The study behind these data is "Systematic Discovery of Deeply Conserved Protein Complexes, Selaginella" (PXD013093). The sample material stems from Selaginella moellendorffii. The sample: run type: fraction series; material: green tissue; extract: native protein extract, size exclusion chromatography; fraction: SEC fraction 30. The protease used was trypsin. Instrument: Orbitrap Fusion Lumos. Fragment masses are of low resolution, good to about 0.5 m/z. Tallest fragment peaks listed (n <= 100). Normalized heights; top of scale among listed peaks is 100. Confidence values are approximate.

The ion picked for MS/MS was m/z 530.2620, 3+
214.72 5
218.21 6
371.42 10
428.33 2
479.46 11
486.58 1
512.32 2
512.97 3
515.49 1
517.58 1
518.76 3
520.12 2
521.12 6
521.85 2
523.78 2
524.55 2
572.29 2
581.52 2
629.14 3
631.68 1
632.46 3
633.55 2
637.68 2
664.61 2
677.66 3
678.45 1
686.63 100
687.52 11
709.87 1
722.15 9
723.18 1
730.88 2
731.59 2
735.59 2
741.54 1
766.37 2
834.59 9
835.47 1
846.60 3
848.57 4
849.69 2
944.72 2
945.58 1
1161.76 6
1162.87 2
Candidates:
* RRDPTDTDWLDAK - 0.99
Formula: C67H105N21O24
Calculated monoisotopic mass: 1587.7641 Da
Error: +0.0 ppm
Intensity explained: 67%
Backbone bonds with an ion: 6 of 12
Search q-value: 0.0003
Measured neutral mass: 1587.764 Da
Labelled peaks: 686.63 [b11(2+)], 479.46 [b8(2+)], 371.42 [b6(2+)], 722.15 [b12(2+)], 1161.76 [y10], 218.21 [y2], 848.57 [y7], 632.46 [y5], 629.14 [b10(2+)], 677.66 [b11-H2O(2+)], 1162.87 [y10 isotope], 633.55 [y5 isotope], 849.69 [y7 isotope]